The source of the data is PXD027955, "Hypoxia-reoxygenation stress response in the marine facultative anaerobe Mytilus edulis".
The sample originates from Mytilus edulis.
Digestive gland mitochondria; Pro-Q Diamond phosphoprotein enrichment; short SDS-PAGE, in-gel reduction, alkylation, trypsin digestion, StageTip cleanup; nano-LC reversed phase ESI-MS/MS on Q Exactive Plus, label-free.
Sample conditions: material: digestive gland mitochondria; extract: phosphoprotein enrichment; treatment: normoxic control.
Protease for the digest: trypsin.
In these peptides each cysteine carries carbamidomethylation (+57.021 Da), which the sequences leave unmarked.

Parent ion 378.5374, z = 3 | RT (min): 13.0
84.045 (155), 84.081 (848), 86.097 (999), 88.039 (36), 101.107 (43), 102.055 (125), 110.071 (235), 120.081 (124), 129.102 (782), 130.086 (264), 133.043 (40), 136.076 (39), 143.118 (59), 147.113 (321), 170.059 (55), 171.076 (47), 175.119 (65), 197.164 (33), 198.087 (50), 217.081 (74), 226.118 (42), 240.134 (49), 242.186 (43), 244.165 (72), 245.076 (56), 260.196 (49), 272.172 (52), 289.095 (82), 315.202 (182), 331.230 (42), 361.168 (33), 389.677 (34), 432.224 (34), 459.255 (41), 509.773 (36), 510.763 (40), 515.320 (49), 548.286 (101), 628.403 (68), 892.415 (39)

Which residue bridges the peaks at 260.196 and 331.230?
With a residue mass of 71.037, alanine (A) matches the gap of 71.034.

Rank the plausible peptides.
IKNETGCAIK (secure)

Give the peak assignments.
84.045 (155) imm(E-H2O), 84.081 (848) imm(K-NH3), 86.097 (999) imm(L/I), 88.039 (36) unknown, 101.107 (43) imm(K), 102.055 (125) imm(E), 110.071 (235) unknown, 120.081 (124) unknown, 129.102 (782) y1-H2O+, 130.086 (264) y1-NH3+, 133.043 (40) imm(C(cam)), 136.076 (39) unknown, 143.118 (59) unknown, 147.113 (321) y1+, 170.059 (55) unknown, 171.076 (47) unknown, 175.119 (65) unknown, 197.164 (33) unknown, 198.087 (50) unknown, 217.081 (74) unknown, 226.118 (42) unknown, 240.134 (49) unknown, 242.186 (43) b2+, 244.165 (72) unknown, 245.076 (56) unknown, 260.196 (49) y2+, 272.172 (52) unknown, 289.095 (82) int GCA, 315.202 (182) unknown, 331.230 (42) y3+, 361.168 (33) unknown, 389.677 (34) unknown, 432.224 (34) unknown, 459.255 (41) unknown, 509.773 (36) unknown, 510.763 (40) y9++, 515.320 (49) unknown, 548.286 (101) y5+, 628.403 (68) unknown, 892.415 (39) y8+